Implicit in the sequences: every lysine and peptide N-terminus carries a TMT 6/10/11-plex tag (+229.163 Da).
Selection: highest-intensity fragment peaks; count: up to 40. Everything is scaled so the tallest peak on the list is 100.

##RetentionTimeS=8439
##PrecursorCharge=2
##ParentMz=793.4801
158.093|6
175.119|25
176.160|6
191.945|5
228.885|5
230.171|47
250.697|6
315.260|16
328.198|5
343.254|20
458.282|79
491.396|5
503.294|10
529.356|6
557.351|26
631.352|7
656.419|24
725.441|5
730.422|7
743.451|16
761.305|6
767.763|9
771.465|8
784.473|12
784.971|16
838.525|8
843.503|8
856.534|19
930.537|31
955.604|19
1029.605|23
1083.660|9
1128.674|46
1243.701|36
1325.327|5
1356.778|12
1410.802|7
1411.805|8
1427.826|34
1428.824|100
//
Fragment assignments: 158.093: y1-NH3, 175.119: y1, 230.171: whole tag, 315.260: a1, 328.198: y3-NH3, 343.254: b1, 458.282: b2, 503.294: y5, 529.356: a3, 557.351: b3, 631.352: y6, 656.419: b4, 725.441: b5-H2O, 730.422: y7, 743.451: b5, 784.473: precursor-H2O 2+, 784.971: precursor-NH3 2+, 838.525: b6-H2O, 843.503: y8, 856.534: b6, 930.537: y9, 955.604: b7, 1029.605: y10, 1083.660: b8, 1128.674: y11, 1243.701: y12
Top hit: LDVVSLVQGTGIR [99%]
Modified residues: only the fixed ones
Molecular formula: C67[13C]4H125N18[15N]O21
Error: +3.4 ppm
Matched intensity: 71%
Bonds covered: 9 of 12
Measured neutral mass: 1584.946 Da

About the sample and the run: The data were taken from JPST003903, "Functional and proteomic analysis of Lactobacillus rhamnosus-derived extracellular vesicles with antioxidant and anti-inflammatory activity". Sampled organism(s): Lacticaseibacillus rhamnosus. Digestion protease: trypsin. Peptides were fragmented with HCD.